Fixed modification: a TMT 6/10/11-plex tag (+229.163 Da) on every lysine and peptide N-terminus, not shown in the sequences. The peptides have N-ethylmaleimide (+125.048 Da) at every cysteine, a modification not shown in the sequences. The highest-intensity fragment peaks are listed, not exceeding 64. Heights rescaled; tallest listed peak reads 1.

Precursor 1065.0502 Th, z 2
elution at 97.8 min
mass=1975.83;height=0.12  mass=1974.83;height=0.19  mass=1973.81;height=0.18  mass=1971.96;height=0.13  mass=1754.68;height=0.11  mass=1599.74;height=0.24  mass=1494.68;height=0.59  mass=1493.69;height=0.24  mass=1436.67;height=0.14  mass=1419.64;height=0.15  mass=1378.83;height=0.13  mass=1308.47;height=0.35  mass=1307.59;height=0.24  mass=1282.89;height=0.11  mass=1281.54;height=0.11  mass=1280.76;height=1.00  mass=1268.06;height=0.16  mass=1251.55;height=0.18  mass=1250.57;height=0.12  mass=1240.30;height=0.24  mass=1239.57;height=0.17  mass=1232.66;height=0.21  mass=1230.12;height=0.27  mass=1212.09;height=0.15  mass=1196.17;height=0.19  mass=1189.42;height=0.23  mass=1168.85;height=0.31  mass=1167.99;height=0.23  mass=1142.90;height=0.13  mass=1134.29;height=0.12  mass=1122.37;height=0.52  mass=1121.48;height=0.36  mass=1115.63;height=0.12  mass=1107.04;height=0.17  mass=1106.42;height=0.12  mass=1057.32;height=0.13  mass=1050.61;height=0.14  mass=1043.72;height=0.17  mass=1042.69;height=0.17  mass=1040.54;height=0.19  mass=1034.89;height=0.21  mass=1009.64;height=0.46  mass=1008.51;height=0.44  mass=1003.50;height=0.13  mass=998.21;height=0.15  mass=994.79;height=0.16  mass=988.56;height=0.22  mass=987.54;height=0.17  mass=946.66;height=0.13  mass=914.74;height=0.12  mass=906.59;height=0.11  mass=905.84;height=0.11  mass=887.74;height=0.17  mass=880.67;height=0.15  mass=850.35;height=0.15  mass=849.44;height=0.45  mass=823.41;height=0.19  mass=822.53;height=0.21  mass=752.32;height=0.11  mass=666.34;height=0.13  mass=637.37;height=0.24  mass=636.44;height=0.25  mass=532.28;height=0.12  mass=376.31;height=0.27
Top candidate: GLMYQWIEQDMEK (0.90)
Modified residues: only the fixed ones | Calculated monoisotopic mass: 2128.0739 Da | Precursor mass error: +5.6 ppm | Matched intensity: 19% | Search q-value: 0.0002 | Protein's organism: Mus musculus | Measured neutral mass: 2128.086 Da
Fragment assignments:
mass=1975.83;height=0.12(unknown)  mass=1974.83;height=0.19(unknown)  mass=1973.81;height=0.18(unknown)  mass=1971.96;height=0.13(unknown)  mass=1754.68;height=0.11(unknown)  mass=1599.74;height=0.24(unknown)  mass=1494.68;height=0.59(unknown)  mass=1493.69;height=0.24(b10)  mass=1436.67;height=0.14(unknown)  mass=1419.64;height=0.15(unknown)  mass=1378.83;height=0.13(b9)  mass=1308.47;height=0.35(unknown)  mass=1307.59;height=0.24(y8)  mass=1282.89;height=0.11(unknown)  mass=1281.54;height=0.11(unknown)  mass=1280.76;height=1.00(unknown)  mass=1268.06;height=0.16(unknown)  mass=1251.55;height=0.18(unknown)  mass=1250.57;height=0.12(b8)  mass=1240.30;height=0.24(unknown)  mass=1239.57;height=0.17(unknown)  mass=1232.66;height=0.21(b8-H2O)  mass=1230.12;height=0.27(unknown)  mass=1212.09;height=0.15(unknown)  mass=1196.17;height=0.19(unknown)  mass=1189.42;height=0.23(unknown)  mass=1168.85;height=0.31(unknown)  mass=1167.99;height=0.23(unknown)  mass=1142.90;height=0.13(unknown)  mass=1134.29;height=0.12(unknown)  mass=1122.37;height=0.52(unknown)  mass=1121.48;height=0.36(y7)  mass=1115.63;height=0.12(unknown)  mass=1107.04;height=0.17(unknown)  mass=1106.42;height=0.12(unknown)  mass=1057.32;height=0.13(unknown)  mass=1050.61;height=0.14(unknown)  mass=1043.72;height=0.17(unknown)  mass=1042.69;height=0.17(unknown)  mass=1040.54;height=0.19(unknown)  mass=1034.89;height=0.21(unknown)  mass=1009.64;height=0.46(unknown)  mass=1008.51;height=0.44(y6)  mass=1003.50;height=0.13(unknown)  mass=998.21;height=0.15(unknown)  mass=994.79;height=0.16(unknown)  mass=988.56;height=0.22(unknown)  mass=987.54;height=0.17(unknown)  mass=946.66;height=0.13(unknown)  mass=914.74;height=0.12(unknown)  mass=906.59;height=0.11(unknown)  mass=905.84;height=0.11(unknown)  mass=887.74;height=0.17(unknown)  mass=880.67;height=0.15(unknown)  mass=850.35;height=0.15(unknown)  mass=849.44;height=0.45(unknown)  mass=823.41;height=0.19(unknown)  mass=822.53;height=0.21(b5)  mass=752.32;height=0.11(unknown)  mass=666.34;height=0.13(a4)  mass=637.37;height=0.24(unknown)  mass=636.44;height=0.25(y3)  mass=532.28;height=0.12(unknown)  mass=376.31;height=0.27(y1)

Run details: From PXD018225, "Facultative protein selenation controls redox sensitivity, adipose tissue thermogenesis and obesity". Sampled organism(s): Mus musculus. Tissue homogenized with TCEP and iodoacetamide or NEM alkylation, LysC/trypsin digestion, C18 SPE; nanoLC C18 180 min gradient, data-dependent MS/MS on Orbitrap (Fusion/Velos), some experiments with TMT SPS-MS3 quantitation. The digestion used trypsin. The instrument in this experiment was LTQ Orbitrap Velos; ions were fragmented by CID. Fragments were measured at unit resolution, so match them within 0.5 m/z.